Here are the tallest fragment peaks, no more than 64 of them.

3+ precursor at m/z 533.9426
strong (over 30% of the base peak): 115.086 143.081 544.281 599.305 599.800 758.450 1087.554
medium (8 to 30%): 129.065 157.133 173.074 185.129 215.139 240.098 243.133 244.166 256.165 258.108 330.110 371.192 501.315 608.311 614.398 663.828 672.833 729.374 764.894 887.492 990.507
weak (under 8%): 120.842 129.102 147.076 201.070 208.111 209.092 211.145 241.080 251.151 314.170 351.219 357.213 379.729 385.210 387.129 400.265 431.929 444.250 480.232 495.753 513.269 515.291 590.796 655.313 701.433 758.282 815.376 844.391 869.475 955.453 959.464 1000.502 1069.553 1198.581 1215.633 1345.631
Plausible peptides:
1) AALEQPCEGSLTRPK - almost certain, 99%
Modifications: none
Theoretical neutral mass: 1598.8086 Da
Error: -1.7 ppm
Matched intensity: 89%
Bonds covered: 13 of 14
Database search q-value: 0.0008
Protein: Complexin-2 (CPLX2, Q6PUV4)
Protein positions: 84-98
Precursor neutral mass: 1598.806 Da
Residues the ladder does not order: P14-K15
Marked peaks: 115.086 a(2) | 129.102 y(1)-H2O | 143.081 b(2) | 157.133 internal AL-CO | 173.074 internal PC-CO | 185.129 internal AL | 201.070 internal PC | 215.139 internal LT | 240.098 internal EQ-H2O | 243.133 internal LE | 244.166 y(2) | 256.165 b(3) | 258.108 internal EQ | 314.170 internal ALE | 330.110 internal PCE | 351.219 y(6)++ | 357.213 a(4) | 371.192 internal LEQ | 379.729 y(7)++ | 385.210 b(4) | 400.265 y(3) | 444.250 y(8)++ | 495.753 y(9)++ | 501.315 y(4) | 513.269 b(5) | 544.281 y(10)++ | 599.305 y(11)-H2O++ | 599.800 y(11)-NH3++ | 608.311 y(11)++ | 614.398 y(5) | 663.828 y(12)-H2O++ | 672.833 y(12)++ | 701.433 y(6) | 729.374 y(13)++ | 758.450 y(7) | 764.894 y(14)++ | 869.475 y(8)-H2O | 887.492 y(8) | 990.507 y(9) | 1069.553 y(10)-H2O | 1087.554 y(10) | 1198.581 y(11)-NH3

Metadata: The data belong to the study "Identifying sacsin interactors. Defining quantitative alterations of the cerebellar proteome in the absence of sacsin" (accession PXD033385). The study's record names Homo sapiens and Mus musculus. Sample details: strain: C57BL/6; material: cerebellum; genotype: wild type; extract: whole tissue lysate (8 M urea); method: Orbitrap Exploris 480. Proteins were digested with trypsin. Fragmented using HCD.